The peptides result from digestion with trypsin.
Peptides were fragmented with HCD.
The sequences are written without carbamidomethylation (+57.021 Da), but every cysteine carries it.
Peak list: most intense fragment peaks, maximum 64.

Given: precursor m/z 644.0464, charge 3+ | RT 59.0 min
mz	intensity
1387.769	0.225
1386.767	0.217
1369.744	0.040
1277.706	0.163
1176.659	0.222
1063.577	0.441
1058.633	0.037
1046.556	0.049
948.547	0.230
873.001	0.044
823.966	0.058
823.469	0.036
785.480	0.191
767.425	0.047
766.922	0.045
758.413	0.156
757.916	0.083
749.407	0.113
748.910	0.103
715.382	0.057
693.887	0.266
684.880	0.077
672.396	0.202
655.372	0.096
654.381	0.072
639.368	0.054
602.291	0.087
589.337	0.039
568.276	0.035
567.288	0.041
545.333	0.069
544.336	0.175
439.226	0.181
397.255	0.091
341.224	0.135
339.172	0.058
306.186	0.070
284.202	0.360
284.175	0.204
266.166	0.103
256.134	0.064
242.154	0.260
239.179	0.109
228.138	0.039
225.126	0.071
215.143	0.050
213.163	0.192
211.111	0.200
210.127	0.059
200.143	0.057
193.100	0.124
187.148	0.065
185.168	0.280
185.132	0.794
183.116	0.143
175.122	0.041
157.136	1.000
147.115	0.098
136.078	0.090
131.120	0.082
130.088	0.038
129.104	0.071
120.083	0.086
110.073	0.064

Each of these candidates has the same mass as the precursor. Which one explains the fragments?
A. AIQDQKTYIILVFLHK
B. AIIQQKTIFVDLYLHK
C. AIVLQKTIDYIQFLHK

Option: C; peptide: AIVLQKTIDYIQFLHK.

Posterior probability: 0.99
Annotated peaks:
110.073: immonium H
120.083: immonium F
129.104: y1-H2O
130.088: y1-NH3
136.078: immonium Y
147.115: y1
157.136: a2
185.132: b2
185.168: int(IV-CO)
187.148: int(TI-CO)
213.163: int(IV)
215.143: int(TI)
242.154: int(LQ)
266.166: y2-H2O
284.175: y2
284.202: b3
341.224: int(VLQ)
397.255: y3
544.336: y4
639.368: y10++
655.372: y5-NH3
672.396: y5
767.425: y12++
785.480: y6
948.547: y7
1046.556: y8-NH3
1063.577: y8
1176.659: y9
1277.706: y10